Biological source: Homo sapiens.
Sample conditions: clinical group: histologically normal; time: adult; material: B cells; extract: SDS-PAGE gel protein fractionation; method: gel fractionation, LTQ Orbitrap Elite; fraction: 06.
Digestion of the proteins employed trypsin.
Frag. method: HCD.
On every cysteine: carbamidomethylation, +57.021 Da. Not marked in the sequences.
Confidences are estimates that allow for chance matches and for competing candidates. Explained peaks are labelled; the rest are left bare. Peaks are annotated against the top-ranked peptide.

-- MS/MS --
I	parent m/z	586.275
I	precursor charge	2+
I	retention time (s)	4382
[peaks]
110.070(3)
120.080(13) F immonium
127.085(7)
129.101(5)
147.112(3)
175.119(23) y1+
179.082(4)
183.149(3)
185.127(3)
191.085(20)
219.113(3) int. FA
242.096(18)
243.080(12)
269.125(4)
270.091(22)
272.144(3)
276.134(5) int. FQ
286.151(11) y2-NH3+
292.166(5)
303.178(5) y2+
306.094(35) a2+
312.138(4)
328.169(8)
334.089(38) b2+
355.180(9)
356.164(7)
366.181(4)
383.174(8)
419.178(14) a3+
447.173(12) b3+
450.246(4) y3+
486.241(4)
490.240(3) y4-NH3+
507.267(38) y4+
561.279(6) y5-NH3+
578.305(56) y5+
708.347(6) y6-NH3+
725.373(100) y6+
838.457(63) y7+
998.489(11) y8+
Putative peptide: [Acetyl]-MCLFAGFQR
Assignment confidence: 0.99
Runners-up: none
Calculated mass: 1170.5314 Da
Intensity explained: 74%
Bonds covered: 8 of 8
From protein: Heterogeneous nuclear ribonucleoprotein U (HNRNPU, Q00839)
Protein positions: 593-601
Precursor neutral mass: 1170.535 Da
Stretches of unproven order: none